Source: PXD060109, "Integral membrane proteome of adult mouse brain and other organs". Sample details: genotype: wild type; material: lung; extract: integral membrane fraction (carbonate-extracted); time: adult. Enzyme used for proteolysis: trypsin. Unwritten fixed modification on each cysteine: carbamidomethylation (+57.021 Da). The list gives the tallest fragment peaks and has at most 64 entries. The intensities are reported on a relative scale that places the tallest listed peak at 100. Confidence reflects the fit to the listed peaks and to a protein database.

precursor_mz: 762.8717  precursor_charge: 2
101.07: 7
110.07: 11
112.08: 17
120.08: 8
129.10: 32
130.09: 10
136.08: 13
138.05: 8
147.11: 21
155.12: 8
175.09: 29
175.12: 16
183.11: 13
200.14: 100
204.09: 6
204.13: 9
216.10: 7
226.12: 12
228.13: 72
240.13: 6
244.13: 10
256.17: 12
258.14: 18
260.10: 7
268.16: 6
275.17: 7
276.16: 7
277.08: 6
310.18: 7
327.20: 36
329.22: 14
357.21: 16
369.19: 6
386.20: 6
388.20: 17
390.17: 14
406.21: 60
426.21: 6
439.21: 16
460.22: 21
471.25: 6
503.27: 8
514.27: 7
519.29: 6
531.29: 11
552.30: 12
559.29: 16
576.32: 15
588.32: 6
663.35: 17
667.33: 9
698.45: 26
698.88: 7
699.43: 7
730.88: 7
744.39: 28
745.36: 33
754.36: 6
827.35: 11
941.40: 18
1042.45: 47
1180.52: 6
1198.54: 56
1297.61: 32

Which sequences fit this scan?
{"NLVK(+27.99)TNCDLYEK": "90%"}

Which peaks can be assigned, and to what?
200.14: a(2) | 228.13: b(2) | 1198.54: y(9) | 1042.45: y(8) | 327.20: b(3) | 129.10: y(1)-H2O | 1297.61: y(10) | 147.11: y(1) | 941.40: y(7) | 258.14: y(2)-H2O | 357.21: int. VK(+27.99)T | 136.08: immonium Y | 256.17: int. VK(+27.99) | 552.30: y(4) | 827.35: y(6) | 130.09: y(1)-NH3 | 667.33: y(5) | 276.16: y(2) | 216.10: int. TN | 310.18: b(3)-NH3 | 1180.52: y(9)-H2O | 754.36: precursor-NH3^2+

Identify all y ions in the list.
y1, y2, y4, y5, y6, y7, y8, y9 and y10.

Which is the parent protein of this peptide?
Albumin (Alb, P07724), residues 410 to 421.